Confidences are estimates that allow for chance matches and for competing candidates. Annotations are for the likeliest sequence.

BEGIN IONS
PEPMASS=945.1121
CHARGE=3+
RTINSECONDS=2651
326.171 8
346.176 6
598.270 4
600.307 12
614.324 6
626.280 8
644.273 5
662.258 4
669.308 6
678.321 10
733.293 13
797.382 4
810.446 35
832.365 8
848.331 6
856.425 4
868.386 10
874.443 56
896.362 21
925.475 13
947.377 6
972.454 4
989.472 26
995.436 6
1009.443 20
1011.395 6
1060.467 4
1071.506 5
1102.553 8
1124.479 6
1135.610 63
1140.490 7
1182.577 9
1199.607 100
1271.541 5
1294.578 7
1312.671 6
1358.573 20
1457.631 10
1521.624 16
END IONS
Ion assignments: 326.171 [int. PLD]; 346.176 [b3-H2O]; 600.307 [y11++]; 614.324 [y6-CH4SO]; 626.280 [b5]; 644.273 [b10++]; 662.258 [int. PC[+57.0215]KEM[+15.9949]]; 678.321 [y6]; 810.446 [y8-CH4SO]; 874.443 [y8]; 925.475 [y9-CH4SO]; 989.472 [y9]; 1102.553 [y10]; 1135.610 [y11-CH4SO]; 1140.490 [b9]; 1182.577 [y11-NH3]; 1199.607 [y11]; 1294.578 [b11-CH4SO]; 1358.573 [b11]; 1457.631 [b12-CH4SO]; 1521.624 [b12]
Best match: YSLFDPC[+57.0215]KEM[+15.9949]AYIPLDPVM[+15.9949]QAQGK
ID confidence: 0.90
PTMs: carbamidomethylation on C7, oxidation on M10 and oxidation on M19
Calculated mass: 2832.3173 Da
Precursor mass error: -1.0 ppm
Matched intensity: 75%
Cleavages seen: 10 of 23
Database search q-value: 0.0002
Order not fixed by the main ion series: Y1-D5, P6-E9, P17-V18, M19-K24

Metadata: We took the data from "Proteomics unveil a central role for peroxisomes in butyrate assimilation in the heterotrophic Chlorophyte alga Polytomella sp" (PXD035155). Sample species: Polytomella sp. SAG 198.80. Sample conditions: strain: SAG 198.80; material: cells; medium: HBP medium with butyrate (1 gC/L); time: exponential growth phase. Cleaved with trypsin. MS instrument: Q Exactive HF.